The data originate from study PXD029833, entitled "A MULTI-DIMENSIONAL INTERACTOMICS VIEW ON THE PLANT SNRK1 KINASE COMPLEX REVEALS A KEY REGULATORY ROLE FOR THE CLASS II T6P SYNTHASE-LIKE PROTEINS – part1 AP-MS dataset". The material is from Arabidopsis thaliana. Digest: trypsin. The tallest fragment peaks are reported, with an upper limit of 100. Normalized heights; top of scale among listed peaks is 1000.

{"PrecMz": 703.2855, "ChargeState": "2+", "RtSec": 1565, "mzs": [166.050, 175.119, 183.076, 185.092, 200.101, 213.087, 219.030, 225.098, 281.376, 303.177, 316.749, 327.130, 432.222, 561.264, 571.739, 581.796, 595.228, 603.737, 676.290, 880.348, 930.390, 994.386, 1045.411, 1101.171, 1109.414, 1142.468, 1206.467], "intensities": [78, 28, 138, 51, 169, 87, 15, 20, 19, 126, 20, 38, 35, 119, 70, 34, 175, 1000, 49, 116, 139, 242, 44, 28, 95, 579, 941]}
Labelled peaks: 175.119 is y1, 303.177 is y2, 432.222 is y3, 561.264 is y4, 676.290 is y5, 880.348 is y7, 994.386 is y8, 1109.414 is y9, 1206.467 is y10, 603.737 is y10²⁺, 200.101 is b2, 930.390 is y8-CH4SO, 1045.411 is y9-CH4SO, 1142.468 is y10-CH4SO, 571.739 is y10-CH4SO²⁺, 595.228 is y10-NH3²⁺, 183.076 is b2-NH3, 185.092 is internal PD-CO, 213.087 is internal PD, 327.130 is internal PDN
Assignment: AQPDNGM(+15.99)DEEQR
Est. probability: 0.99
Alternatives: none found
Theoretical neutral mass: 1404.5576 Da
Mass error: -0.8 ppm
Explained intensity: 95%
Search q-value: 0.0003
Neutral mass: 1404.556 Da
Residues whose order the peaks leave open: A1-Q2, G6-M7